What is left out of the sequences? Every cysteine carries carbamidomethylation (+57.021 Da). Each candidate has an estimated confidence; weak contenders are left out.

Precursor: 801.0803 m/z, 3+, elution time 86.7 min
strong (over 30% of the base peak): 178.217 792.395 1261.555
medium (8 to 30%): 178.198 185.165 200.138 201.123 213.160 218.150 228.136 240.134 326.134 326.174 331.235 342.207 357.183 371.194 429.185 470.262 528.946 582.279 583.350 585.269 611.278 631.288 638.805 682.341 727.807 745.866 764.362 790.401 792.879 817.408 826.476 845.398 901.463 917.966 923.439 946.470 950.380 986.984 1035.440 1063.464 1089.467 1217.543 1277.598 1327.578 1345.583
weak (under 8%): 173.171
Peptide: (pyro)-EVDLKDYEDQQKQLEQVIAK (35%)
Fragment ions:
470.26: int LEQV
218.15: y2
371.19: int QLE
682.34: b6
1089.47: b9
331.24: y3
201.12: y2-17
917.97: y15^2
200.14: y2-18
1217.54: b10
845.40: b7
1345.58: b11
1327.58: b11-18
326.13: b3
817.41: a7

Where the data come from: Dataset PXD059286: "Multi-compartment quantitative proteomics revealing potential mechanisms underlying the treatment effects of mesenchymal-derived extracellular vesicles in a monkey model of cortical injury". Sample species: Macaca mulatta. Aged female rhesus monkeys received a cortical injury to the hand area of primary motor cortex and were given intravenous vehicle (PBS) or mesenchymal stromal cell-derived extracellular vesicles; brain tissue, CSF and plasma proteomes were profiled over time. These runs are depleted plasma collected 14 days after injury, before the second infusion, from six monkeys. Conditions of this sample: material: depleted plasma; health: cortical injury of primary motor cortex; time: 14 days after injury (before second infusion). The enzyme used for digestion was trypsin. Precursors were fragmented using HCD; instrument: Orbitrap Fusion Lumos.